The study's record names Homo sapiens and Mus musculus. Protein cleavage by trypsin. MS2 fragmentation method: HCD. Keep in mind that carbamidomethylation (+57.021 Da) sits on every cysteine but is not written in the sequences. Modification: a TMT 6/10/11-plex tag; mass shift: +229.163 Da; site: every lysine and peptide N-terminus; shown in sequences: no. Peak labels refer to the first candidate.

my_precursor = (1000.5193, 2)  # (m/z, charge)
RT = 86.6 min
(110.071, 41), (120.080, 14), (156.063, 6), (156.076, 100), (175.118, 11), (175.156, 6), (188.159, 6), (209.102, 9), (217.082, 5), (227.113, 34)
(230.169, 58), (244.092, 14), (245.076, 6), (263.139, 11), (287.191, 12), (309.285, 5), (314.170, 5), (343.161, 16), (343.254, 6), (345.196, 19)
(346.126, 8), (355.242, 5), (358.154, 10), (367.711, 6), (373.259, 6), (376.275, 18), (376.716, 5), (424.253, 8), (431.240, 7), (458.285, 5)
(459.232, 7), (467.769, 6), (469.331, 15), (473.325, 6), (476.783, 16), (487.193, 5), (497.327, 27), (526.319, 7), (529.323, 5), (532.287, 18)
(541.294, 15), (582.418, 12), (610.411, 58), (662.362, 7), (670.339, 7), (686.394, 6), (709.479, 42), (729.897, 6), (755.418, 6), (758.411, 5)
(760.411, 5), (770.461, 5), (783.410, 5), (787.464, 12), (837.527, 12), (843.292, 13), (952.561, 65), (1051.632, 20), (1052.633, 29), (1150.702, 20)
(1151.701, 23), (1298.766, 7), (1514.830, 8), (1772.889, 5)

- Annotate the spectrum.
  110.071 immonium H; 120.080 immonium F; 156.076 y1; 209.102 y2-H2O; 217.082 int. TD; 227.113 y2; 230.169 whole tag; 244.092 int. QD; 245.076 int. DE; 287.191 b1; 314.170 int. DVV; 343.161 int. VQD; 346.126 int. TDE; 358.154 y3; 469.331 a3; 487.193 y4; 497.327 b3; 582.418 a4; 610.411 b4; 709.479 b5; 952.561 b7; 1051.632 b8; 1150.702 b9; 1151.701 b9 M+1

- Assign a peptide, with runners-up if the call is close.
  1) GPLLVQDVVFTDEMAH: secure

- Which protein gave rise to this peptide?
  Catalase (CAT, P04040, Homo sapiens), residues 48 to 63 (not unique: other genes encoding it, 2).

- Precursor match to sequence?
  m/z calculated: 1000.5217. Resulting error: -2.4 ppm.

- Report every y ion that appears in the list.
  y1, y2, y3 and y4.